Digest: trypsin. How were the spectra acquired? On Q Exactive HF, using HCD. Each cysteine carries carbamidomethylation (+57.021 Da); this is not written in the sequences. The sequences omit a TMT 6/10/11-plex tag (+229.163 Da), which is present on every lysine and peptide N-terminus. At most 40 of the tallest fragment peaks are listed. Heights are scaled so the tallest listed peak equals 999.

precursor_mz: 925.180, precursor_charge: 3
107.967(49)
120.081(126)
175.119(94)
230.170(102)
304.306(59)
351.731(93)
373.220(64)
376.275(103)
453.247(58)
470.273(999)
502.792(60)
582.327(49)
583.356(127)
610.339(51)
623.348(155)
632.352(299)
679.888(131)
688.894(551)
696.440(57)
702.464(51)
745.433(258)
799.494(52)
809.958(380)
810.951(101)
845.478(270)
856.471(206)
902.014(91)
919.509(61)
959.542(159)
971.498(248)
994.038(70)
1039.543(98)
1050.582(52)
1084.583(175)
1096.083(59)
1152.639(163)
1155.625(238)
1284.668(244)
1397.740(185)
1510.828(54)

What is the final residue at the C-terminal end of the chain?
R (arginine).

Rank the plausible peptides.
KDGSASGTTLLEALDCILPPTR
Certainty: 0.99

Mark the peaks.
470.273	y4
688.894	b10 2+
809.958	b12 2+
632.352	b9 2+
845.478	b13 2+
745.433	b11 2+
971.498	y8
1284.668	y11
1155.625	y10
856.471	y7
1397.740	y12
1084.583	y9
1152.639	b18 2+
959.542	b15 2+
623.348	b9-H2O 2+
679.888	b10-H2O 2+
583.356	y5
230.170	whole tag
1039.543	b16 2+
175.119	y1
351.731	b2 2+
902.014	b14 2+
373.220	y3
919.509	precursor-NH3 3+
502.792	b6 2+
1096.083	b17 2+
453.247	y4-NH3
696.440	y6
1510.828	y13
702.464	b2

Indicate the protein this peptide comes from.
Elongation factor 1-alpha 1 (Eef1a1, P62630), residues 219 to 240 (other genes whose proteins hold it: 3).